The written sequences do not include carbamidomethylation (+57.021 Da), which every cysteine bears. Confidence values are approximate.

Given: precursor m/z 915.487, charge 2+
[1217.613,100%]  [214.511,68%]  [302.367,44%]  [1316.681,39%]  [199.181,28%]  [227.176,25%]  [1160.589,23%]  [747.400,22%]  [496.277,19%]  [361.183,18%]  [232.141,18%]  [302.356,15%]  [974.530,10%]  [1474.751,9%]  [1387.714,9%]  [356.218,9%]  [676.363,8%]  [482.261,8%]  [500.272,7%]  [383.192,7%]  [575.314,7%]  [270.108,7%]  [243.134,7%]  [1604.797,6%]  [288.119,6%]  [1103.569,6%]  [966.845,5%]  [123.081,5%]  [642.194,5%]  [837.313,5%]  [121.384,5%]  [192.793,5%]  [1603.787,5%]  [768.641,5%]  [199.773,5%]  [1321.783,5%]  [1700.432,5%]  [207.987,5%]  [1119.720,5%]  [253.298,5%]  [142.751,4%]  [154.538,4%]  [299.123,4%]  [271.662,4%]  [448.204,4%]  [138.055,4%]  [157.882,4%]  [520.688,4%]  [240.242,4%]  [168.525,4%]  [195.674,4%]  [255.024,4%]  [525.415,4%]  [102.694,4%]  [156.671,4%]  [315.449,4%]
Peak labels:
- y2, 232.141
- y3, 361.183
- y5, 575.314
- y6, 676.363
- y7, 747.400
- y9, 974.530
- y10, 1103.569
- y11, 1160.589
- y12, 1217.613
- y13, 1316.681
- y14, 1387.714
- y15, 1474.751
- y16, 1603.787
- b2, 227.176
- b3, 356.218
- b5-H2O, 496.277
- a2, 199.181
- internal IE, 243.134
- internal ESA-H2O, 270.108
- internal ESA, 288.119
- y16 isotope, 1604.797
Possible identities:
#1 IIESAVGGENIATTIEGR (confidence 0.99)
Mods: none
Theoretical neutral mass: 1828.9531 Da
Bonds covered: 13 of 17
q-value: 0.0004
Order taken from the database: N10-I11, T14-I15, G17-R18

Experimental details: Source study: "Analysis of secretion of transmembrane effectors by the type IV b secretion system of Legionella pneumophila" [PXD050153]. In terms of species, the sample is from Legionella pneumophila. The digestion used trypsin. These are HCD spectra acquired on Q Exactive.